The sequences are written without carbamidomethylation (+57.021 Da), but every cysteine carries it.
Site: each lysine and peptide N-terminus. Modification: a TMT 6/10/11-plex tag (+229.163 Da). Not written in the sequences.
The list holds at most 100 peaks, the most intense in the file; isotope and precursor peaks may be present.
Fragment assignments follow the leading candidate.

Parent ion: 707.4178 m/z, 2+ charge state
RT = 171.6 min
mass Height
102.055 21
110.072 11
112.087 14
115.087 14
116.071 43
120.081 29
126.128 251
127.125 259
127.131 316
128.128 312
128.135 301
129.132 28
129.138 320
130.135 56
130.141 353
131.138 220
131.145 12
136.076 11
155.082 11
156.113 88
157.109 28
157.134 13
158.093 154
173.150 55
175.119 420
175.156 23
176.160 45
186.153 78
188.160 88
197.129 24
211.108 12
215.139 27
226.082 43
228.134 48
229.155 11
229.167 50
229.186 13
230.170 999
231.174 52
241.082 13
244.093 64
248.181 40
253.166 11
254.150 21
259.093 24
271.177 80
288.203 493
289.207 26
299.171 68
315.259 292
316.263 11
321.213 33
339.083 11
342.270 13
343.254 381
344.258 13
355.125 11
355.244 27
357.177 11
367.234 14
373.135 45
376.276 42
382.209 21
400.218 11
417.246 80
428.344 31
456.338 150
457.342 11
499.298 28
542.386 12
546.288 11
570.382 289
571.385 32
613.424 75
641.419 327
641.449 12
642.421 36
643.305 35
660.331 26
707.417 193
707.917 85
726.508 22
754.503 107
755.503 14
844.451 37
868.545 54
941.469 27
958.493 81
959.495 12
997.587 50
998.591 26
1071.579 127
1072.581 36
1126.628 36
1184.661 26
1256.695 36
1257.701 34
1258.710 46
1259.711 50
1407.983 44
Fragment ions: 175.119 = y1, 288.203 = y2, 417.246 = y3, 546.288 = y4, 660.331 = y5, 844.451 = y7, 958.493 = y8, 1071.579 = y9, 343.254 = b1, 456.338 = b2, 570.382 = b3, 641.419 = b4, 754.503 = b5, 868.545 = b6, 997.587 = b7, 1126.628 = b8, 157.109 = y1-H2O, 158.093 = y1-NH3, 271.177 = y2-NH3, 400.218 = y3-NH3, 643.305 = y5-NH3, 941.469 = y8-NH3, 315.259 = a1, 428.344 = a2, 542.386 = a3, 613.424 = a4, 726.508 = a5, 707.417 = parent^2, 226.082 = internal NE-H2O, 228.134 = internal LN, 241.082 = internal EE-H2O, 244.093 = internal NE, 259.093 = internal EE, 299.171 = internal LNA, 355.125 = internal NEE-H2O, 357.177 = internal INE, 373.135 = internal NEE, 102.055 = imm(E), 112.087 = imm(R-NH3), 230.170 = intact tag, 126.128 = reporter, 127.125 = reporter, 127.131 = reporter, 128.128 = reporter, 128.135 = reporter, 129.132 = reporter, 129.138 = reporter, 130.135 = reporter, 130.141 = reporter, 131.138 = reporter, 131.145 = reporter, 231.174 = intact tag M+1, 289.207 = y2 M+1, 316.263 = a1 M+1, 344.258 = b1 M+1, 457.342 = b2 M+1, 571.385 = b3 M+1, 642.421 = b4 M+1, 707.917 = parent^2 M+1, 755.503 = b5 M+1, 959.495 = y8 M+1, 998.591 = b7 M+1, 1072.581 = y9 M+1
Shortlist:
1. LLNAINEEIR [very high]
Explained intensity: 87%
Cleavages seen: 9 of 9
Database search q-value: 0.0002
Order not shown by the fragments: none

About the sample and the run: organism=Emiliania huxleyi. Proteins were proteolysed with trypsin. Instrument: Q Exactive HF, HCD.